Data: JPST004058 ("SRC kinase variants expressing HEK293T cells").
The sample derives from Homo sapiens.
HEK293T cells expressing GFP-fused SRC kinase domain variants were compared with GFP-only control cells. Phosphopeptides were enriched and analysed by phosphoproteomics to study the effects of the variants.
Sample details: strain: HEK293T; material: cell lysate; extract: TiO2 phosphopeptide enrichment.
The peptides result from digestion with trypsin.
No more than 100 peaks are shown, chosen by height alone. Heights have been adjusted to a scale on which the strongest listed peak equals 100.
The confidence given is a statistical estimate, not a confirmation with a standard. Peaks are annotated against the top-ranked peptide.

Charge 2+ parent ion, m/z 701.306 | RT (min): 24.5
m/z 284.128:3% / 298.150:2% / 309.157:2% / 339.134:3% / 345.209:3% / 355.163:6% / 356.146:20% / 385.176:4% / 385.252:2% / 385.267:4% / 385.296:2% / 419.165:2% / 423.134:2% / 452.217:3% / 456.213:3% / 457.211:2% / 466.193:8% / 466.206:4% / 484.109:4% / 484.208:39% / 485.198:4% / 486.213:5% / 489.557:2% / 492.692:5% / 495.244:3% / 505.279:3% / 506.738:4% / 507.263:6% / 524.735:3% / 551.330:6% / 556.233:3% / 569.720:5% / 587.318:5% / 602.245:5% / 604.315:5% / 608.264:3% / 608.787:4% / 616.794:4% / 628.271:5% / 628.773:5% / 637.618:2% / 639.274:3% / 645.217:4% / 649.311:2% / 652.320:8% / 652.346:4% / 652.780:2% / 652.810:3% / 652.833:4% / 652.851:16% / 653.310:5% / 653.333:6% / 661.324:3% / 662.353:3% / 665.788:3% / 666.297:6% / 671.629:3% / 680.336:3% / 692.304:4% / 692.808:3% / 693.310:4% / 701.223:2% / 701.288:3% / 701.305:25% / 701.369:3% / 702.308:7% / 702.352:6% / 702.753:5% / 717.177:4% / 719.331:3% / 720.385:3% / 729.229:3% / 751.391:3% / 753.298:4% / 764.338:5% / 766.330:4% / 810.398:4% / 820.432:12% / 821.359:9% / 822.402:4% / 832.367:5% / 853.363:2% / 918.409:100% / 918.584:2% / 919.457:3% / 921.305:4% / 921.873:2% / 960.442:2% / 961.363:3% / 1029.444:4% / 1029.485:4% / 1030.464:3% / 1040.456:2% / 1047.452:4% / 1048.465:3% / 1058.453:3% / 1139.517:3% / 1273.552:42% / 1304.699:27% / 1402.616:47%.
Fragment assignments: 385.25: y3+ | 649.31: y5+ | 764.34: y6+ | 821.36: y7+ | 918.41: y8+ | 1047.45: y9+ | 1273.55: y11+ | 665.79: y12++ | 355.16: b4+ | 484.21: b5+ | 753.30: b8+ | 551.33: y5-H3PO4+ | 820.43: y8-H3PO4+ | 1029.44: y9-H2O+ | 628.27: y11-H2O++ | 628.77: y11-NH3++ | 616.79: y12-H3PO4++ | 466.19: b5-H2O+ | 456.21: a5+ | 652.32: parent-H3PO4++ | 692.30: parent-H2O++ | 701.31: parent++ | 284.13: internal-GPE | 356.15: internal-PEE | 692.81: parent-H2O++ isotope | 693.31: parent-H2O++ 2nd isotope
Candidate sequences: {"AGPEEPGDS(ph)PPLR": "99%"}
Modifications: phosphorylation on S9 | Explained intensity: 49% | Cleavages seen: 8 of 12 | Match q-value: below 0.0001 | Neutral mass: 1400.597 Da | Residues whose order the peaks leave open: P3-E4, S9-P10, P11-R13